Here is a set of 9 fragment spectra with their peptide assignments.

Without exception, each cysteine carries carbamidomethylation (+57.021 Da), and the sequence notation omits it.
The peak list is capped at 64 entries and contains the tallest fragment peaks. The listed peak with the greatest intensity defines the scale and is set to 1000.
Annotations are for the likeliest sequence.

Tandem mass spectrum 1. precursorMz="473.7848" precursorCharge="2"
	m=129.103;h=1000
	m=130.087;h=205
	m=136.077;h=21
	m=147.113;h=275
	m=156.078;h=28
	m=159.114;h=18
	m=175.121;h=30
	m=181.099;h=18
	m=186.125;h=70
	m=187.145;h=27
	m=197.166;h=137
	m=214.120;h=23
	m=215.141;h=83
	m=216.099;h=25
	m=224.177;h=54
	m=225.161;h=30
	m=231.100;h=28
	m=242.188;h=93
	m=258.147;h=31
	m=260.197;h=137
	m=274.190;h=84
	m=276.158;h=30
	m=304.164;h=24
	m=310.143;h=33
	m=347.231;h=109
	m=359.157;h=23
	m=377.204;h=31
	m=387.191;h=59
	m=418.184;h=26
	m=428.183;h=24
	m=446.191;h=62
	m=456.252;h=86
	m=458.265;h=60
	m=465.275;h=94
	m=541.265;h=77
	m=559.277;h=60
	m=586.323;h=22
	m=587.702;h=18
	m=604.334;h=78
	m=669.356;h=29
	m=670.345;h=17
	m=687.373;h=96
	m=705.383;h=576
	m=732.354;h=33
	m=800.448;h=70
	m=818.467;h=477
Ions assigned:
ion	m/z
y1+ +K	147.113
y2+ +L	260.197
y3+ +S	347.231
y5+ +EQ	604.334
y6+ +T	705.383
y7+ +L	818.467
b2+ +KL	242.188
b6+	687.373
y1-H2O+	129.103
y1-NH3+	130.087
y4-NH3+	458.265
y5-H2O+	586.323
b2-H2O+	224.177
b2-NH3+	225.161
b6-H2O+	669.356
b6-NH3+	670.345
precursor-NH3++	465.275
internal LT-CO	187.145
internal LT	215.141
internal QS	216.099
internal TE	231.100
internal TEQ	359.157
internal TEQS	446.191
Match: KLTEQSLK (0.99)
Molecular formula: C41H75N11O14
Measured neutral mass: 945.555 Da

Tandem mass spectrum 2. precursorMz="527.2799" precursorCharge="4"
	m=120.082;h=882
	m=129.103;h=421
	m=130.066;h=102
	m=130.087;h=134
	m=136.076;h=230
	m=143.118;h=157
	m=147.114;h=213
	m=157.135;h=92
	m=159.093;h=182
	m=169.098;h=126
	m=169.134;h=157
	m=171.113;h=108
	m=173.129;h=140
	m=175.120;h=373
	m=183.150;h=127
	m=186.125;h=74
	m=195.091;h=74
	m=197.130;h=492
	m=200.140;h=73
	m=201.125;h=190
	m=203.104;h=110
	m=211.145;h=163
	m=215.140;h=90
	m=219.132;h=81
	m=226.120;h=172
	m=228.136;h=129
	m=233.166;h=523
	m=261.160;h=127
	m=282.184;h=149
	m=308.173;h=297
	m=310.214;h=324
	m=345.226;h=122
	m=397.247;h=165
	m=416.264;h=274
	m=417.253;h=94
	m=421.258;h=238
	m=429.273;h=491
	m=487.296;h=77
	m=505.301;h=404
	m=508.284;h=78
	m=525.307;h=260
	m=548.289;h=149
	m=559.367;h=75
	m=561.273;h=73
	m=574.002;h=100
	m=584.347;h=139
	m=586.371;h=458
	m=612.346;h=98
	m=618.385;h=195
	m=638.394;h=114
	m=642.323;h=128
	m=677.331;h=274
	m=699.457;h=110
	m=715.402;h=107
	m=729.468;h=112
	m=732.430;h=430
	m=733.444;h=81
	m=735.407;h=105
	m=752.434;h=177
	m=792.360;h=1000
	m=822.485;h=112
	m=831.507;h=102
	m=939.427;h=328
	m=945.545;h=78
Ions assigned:
ion	m/z
y1+ +R	175.120
y3+ +AV	345.226
y4+ +A	416.264
y6+ +GL	586.371
y7+ +L	699.457
b2+ +GH	195.091
b3+ +L	308.173
b4+ +I	421.258
Match: GHLIPQTGDEETELGLAAVR (0.90)
Molecular formula: C90H148N26O32
Measured neutral mass: 2105.090 Da

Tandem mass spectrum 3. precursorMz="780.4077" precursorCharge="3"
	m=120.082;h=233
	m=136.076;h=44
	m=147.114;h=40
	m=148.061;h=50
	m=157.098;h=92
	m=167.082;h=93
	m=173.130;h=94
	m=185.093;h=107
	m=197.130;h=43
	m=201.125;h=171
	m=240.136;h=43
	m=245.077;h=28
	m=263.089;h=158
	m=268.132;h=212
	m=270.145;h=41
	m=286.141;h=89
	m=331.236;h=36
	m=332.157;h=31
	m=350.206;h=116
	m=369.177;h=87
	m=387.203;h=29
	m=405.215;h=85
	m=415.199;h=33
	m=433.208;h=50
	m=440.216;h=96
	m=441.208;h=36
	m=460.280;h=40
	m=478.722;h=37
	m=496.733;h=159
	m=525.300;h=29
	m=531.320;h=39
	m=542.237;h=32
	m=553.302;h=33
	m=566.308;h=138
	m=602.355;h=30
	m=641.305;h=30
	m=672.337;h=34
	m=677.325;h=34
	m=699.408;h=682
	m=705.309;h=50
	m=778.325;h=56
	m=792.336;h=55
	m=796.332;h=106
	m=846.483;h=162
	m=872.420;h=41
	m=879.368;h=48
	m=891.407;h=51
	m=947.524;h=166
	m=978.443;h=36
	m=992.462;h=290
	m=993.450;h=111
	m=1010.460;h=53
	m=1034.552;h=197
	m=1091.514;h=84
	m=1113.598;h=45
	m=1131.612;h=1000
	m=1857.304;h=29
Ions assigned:
ion	m/z
y1+ +K	147.114
y3+ +AL	331.236
y4+ +E	460.280
y5+ +A	531.320
y6+ +A	602.355
y7+ +P	699.408
y7++	350.206
y8+ +F	846.483
y9+ +T	947.524
y10+ +S	1034.552
y11+ +P	1131.612
y11++	566.308
b2+ +LS	201.125
b7+	796.332
b9+ +IT	1010.460
y11-H2O+	1113.598
b3-H2O+	270.145
b4-H2O+	433.208
b7-H2O+	778.325
b8-H2O+	891.407
b9-H2O+	992.462
b9-NH3+	993.450
b10-H2O+	1091.514
a2+	173.130
internal PS-CO	157.098
internal PS-H2O	167.082
internal PS	185.093
internal VP	197.130
internal PAA	240.136
internal PST-H2O	268.132
internal PST	286.141
internal PAAE	369.177
internal FPAA	387.203
internal PAAEA	440.216
internal PAAEAL	553.302
imm F	120.082
imm Y	136.076
Match: LSSYGCQITVVPSTFPAAEALK (0.99)
Molecular formula: C105H167N25O33S
Measured neutral mass: 2338.201 Da

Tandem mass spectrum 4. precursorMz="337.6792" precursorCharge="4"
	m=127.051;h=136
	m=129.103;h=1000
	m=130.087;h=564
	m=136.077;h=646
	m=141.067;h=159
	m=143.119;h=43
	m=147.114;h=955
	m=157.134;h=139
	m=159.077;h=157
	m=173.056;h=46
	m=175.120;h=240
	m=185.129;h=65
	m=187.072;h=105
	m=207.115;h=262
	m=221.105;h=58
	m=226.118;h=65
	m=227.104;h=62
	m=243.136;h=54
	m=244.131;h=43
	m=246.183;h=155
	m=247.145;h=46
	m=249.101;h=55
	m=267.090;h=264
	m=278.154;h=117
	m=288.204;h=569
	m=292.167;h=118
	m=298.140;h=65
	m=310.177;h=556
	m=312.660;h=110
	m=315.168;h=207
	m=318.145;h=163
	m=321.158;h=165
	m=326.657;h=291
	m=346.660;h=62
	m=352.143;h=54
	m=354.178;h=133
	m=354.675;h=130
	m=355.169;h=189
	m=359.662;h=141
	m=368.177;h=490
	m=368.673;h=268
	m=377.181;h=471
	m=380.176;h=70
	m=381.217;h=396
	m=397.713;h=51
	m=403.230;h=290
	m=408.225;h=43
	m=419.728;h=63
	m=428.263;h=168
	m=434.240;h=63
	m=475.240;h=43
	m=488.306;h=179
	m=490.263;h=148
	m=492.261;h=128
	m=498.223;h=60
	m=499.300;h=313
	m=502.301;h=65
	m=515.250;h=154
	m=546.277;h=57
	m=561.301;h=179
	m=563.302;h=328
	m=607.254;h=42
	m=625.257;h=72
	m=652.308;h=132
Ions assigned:
ion	m/z
y1+ +K	147.114
y2+ +Y	310.177
y3+ +A	381.217
b2+ +KD	244.131
b3+ +A	315.168
b5+ +AE	515.250
b6+ +H	652.308
b6++	326.657
b7++ +T	377.181
y1-H2O+	129.103
y1-NH3+	130.087
y2-H2O+	292.167
y7-H2O++	408.225
b2-H2O+	226.118
b2-NH3+	227.104
b3-NH3+	298.140
b5-NH3+	498.223
b6-NH3++	318.145
b7-H2O++	368.177
b7-NH3++	368.673
b9-H2O++	475.240
internal DA-CO	159.077
internal DA	187.072
imm Y	136.077
Match: KDAAEHTLTAYK (0.99)
Molecular formula: C59H94N16O20
Measured neutral mass: 1346.688 Da

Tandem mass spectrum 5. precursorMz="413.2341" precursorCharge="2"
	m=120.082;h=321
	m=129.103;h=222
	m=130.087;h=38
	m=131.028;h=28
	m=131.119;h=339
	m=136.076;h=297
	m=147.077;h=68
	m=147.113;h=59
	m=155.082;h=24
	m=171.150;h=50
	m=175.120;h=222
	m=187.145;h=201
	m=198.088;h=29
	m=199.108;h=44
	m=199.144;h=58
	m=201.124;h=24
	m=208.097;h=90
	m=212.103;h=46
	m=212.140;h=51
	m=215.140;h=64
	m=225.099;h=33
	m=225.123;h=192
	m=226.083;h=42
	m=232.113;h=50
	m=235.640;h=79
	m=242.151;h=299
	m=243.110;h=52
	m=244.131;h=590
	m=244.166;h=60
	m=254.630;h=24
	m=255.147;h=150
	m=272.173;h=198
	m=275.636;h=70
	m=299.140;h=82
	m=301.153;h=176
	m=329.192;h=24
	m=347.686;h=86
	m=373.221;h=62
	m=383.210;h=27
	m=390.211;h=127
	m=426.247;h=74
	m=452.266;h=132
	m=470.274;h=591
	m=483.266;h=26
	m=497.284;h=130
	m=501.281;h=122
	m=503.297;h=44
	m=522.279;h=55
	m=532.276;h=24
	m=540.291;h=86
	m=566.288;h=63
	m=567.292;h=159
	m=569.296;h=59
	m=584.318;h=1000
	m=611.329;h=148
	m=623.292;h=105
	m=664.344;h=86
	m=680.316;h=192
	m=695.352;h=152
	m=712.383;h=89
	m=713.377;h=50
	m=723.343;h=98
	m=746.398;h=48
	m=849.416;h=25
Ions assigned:
ion	m/z
y1+ +R	175.120
y2+ +P	272.173
y3+ +T	373.221
y4+ +P	470.274
y4++	235.640
y5+ +N	584.318
y6+ +Q	712.383
b2+ +LQ	242.151
y2-NH3+	255.147
y4-H2O+	452.266
y5-NH3+	567.292
y6-NH3+	695.352
y6-H2O++	347.686
b2-NH3+	225.123
internal PT	199.108
internal NP	212.103
internal QN	243.110
Match: LQNPTPR (0.99)
Molecular formula: C35H60N12O11
Measured neutral mass: 824.454 Da

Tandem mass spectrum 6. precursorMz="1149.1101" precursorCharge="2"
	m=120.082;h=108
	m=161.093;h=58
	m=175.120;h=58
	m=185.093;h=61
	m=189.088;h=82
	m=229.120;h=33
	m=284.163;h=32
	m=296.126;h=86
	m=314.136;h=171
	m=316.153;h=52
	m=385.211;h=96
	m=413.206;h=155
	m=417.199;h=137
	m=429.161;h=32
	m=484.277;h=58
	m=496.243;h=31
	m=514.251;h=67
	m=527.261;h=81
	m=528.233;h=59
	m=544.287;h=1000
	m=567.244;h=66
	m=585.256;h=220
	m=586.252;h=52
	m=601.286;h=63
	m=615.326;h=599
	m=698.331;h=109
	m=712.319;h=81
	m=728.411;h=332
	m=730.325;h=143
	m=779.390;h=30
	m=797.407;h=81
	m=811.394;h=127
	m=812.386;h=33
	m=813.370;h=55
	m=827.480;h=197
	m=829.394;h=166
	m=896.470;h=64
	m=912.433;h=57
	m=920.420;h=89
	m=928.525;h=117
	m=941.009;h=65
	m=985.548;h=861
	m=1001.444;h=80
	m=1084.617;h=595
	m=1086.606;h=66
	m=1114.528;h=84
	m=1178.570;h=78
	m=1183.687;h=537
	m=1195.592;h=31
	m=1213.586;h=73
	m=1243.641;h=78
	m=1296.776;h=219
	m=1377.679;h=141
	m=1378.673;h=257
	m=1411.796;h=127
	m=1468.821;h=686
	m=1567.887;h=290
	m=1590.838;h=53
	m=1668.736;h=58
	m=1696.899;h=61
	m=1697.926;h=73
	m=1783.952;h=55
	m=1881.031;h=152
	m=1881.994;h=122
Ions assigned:
ion	m/z
y1+ +R	175.120
y5+	544.287
y6+ +A	615.326
y7+ +I	728.411
y8+ +V	827.480
y9+ +T	928.525
y10+ +G	985.548
y11+ +V	1084.617
y12+ +V	1183.687
y13+ +I	1296.776
y14+ +D	1411.796
y15+ +G	1468.821
y16+ +V	1567.887
y17+ +E	1696.899
y18+ +S	1783.952
y19+ +P	1881.031
y19++	941.009
b2+ +TS	189.088
b4+ +LD	417.199
b5+ +P	514.251
b6+ +S	601.286
b7+ +E	730.325
b8+ +V	829.394
b10+ +GD	1001.444
b11+ +I	1114.528
b12+ +V	1213.586
y5-NH3+	527.261
b3-H2O+	284.163
b5-H2O+	496.243
b7-H2O+	712.319
b8-H2O+	811.394
b12-H2O+	1195.592
a2+	161.093
internal PS	185.093
internal LD	229.120
internal PSE-H2O	296.126
internal PSE	314.136
internal SLD	316.153
internal VGDI	385.211
internal SLDP	413.206
internal DPSE	429.161
internal PSEVGD	585.256
Match: TSLDPSEVGDIVVGTVIAPGSQR (0.99)
Molecular formula: C98H165N27O36
Measured neutral mass: 2296.206 Da

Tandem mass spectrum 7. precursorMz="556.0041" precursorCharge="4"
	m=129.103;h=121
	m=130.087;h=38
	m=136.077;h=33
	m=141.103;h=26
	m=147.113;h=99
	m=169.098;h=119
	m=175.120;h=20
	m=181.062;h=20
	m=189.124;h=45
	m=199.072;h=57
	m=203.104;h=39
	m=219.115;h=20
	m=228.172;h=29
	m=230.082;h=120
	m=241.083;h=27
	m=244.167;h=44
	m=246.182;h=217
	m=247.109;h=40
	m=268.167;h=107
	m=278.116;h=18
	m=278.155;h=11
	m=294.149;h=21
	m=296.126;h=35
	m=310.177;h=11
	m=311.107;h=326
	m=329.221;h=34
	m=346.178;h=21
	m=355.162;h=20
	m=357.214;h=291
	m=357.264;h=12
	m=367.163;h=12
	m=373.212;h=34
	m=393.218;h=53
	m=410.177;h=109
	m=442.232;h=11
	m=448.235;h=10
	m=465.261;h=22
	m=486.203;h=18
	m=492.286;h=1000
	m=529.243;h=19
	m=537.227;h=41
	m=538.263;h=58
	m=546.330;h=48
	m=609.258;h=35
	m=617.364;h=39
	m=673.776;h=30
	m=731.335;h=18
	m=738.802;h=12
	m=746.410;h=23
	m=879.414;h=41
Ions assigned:
ion	m/z
y1+ +K	147.113
y2+ +P	244.167
y5+ +SSK	546.330
y6+ +A	617.364
y7+ +E	746.410
b6+	731.335
b11++	609.258
b12++ +E	673.776
y1-H2O+	129.103
y1-NH3+	130.087
Match: RKDSEDGNEGEEEEASSKPK (0.90)
Molecular formula: C87H141N27O41
Measured neutral mass: 2219.987 Da

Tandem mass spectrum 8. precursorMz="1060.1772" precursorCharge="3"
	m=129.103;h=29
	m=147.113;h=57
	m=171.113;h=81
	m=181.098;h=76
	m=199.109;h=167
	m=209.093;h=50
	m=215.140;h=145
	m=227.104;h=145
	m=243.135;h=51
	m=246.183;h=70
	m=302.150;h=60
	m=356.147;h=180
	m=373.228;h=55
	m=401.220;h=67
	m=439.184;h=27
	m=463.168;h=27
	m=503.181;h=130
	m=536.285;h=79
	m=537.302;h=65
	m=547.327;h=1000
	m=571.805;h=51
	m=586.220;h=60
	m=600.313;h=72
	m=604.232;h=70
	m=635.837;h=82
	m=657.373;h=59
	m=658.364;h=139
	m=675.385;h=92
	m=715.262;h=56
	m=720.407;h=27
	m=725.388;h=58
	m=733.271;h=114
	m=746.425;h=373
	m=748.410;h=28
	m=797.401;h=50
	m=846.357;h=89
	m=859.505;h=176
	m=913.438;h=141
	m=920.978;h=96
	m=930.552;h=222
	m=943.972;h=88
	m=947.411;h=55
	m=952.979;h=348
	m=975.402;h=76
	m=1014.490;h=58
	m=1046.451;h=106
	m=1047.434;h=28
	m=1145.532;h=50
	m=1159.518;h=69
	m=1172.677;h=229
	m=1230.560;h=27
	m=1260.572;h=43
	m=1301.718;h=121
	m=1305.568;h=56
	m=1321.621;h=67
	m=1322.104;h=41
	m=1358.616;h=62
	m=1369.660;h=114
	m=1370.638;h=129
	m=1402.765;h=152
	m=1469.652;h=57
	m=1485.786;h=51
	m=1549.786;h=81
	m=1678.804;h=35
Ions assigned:
ion	m/z
y1+ +K	147.113
y4+ +YNL	537.302
y6+ +ST	725.388
y9+ +SMA	1014.490
y10+ +M	1145.532
y11+ +C	1305.568
y26++	1369.660
b2+ +EL	243.135
b26++	1321.621
y1-H2O+	129.103
a2+	215.140
Match: ELPTPPQGAGLVVHDAGAYCMSMASTYNLK (0.90)
Molecular formula: C138H216N36O44S3
Measured neutral mass: 3177.510 Da

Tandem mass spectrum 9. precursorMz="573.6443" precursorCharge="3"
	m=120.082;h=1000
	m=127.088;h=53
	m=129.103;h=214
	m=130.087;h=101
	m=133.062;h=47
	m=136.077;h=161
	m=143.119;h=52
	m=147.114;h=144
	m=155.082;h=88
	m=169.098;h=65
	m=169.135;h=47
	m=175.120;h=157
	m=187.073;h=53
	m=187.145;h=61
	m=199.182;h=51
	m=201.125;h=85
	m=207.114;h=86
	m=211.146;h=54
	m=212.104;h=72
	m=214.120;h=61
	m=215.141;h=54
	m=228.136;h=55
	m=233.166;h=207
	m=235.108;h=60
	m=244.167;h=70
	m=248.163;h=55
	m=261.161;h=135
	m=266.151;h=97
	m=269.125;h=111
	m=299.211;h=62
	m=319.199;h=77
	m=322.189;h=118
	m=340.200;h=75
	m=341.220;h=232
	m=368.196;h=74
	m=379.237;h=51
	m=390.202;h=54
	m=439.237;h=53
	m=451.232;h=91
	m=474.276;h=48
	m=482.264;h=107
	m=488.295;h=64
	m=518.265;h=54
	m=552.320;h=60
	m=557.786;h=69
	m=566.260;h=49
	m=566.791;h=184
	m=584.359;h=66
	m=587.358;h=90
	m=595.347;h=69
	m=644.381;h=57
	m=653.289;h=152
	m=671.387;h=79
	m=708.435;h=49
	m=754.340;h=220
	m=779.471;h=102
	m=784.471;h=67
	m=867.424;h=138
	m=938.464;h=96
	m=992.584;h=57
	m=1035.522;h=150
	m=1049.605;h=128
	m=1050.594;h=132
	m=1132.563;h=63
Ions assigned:
ion	m/z
y1+ +R	175.120
y2+ +F	322.189
y3+ +E	451.232
y4+ +D	566.260
y5+ +S	653.289
y6+ +T	754.340
y7+ +L	867.424
y8+ +A	938.464
y9+ +P	1035.522
y9++	518.265
y10+ +P	1132.563
y10++	566.791
b2+ +IF	261.161
b5+ +VGG	474.276
b6+ +L	587.358
y10-H2O++	557.786
a2+	233.166
internal PA	169.098
internal LT-CO	187.145
internal LP	211.146
internal VGG	214.120
internal LT	215.141
internal GGL	228.136
internal PPA	266.151
internal LPPA	379.237
imm F	120.082
Match: IFVGGLPPALTSDEFR (0.99)
Molecular formula: C80H123N19O23
Measured neutral mass: 1717.911 Da

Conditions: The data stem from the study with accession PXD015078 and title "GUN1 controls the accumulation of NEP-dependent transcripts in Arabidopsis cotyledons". Organism of origin: Arabidopsis thaliana. Soluble proteins from ground 6 DAS seedlings in HEPES buffer, short SDS-PAGE, in-gel trypsin digestion; nanoLC on a 40 cm C18 column, 60 min gradient, Q Exactive HF DDA (top 30). Digested with trypsin.